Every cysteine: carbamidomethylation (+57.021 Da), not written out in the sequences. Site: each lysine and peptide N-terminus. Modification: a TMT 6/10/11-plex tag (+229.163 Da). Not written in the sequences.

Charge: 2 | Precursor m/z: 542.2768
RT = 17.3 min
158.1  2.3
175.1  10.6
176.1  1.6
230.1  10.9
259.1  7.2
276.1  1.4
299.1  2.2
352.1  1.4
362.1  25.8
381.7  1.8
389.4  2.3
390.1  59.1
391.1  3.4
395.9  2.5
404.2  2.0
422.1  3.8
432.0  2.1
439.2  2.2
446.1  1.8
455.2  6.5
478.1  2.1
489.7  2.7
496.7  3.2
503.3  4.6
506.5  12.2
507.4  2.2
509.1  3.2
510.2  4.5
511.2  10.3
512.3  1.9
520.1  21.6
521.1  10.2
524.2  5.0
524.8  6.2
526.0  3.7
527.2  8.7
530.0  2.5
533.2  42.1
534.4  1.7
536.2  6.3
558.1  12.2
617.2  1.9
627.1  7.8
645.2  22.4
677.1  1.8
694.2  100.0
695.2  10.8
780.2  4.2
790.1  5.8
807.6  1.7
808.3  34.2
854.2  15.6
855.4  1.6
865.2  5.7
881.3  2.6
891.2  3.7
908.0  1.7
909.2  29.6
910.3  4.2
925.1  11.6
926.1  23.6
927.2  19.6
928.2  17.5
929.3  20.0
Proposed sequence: CPASYTR (99%)
Modifications: only the fixed ones
Formula: C43[13C]4H75N12[15N]O14S
Matched intensity: 58%
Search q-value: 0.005
Peaks accounted for: 158.1 -> y(1)-NH3, 175.1 -> y(1), 259.1 -> y(2)-NH3, 276.1 -> y(2), 299.1 -> y(5)^2+, 362.1 -> a(1), 390.1 -> b(1), 391.1 -> b(1) isotope, 422.1 -> y(3)-NH3, 439.2 -> y(3), 509.1 -> y(4)-NH3, 533.2 -> precursor-H2O^2+, 558.1 -> b(3), 627.1 -> b(4)-H2O, 645.2 -> b(4), 694.2 -> y(6), 695.2 -> y(6) isotope, 808.3 -> b(5), 891.2 -> b(6)-H2O, 909.2 -> b(6), 910.3 -> b(6) isotope

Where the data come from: The sample was obtained from Mus musculus. Proteins were cut into peptides with trypsin. Ion dissociation was performed by CID. Fragment m/z values are accurate only to about 0.5.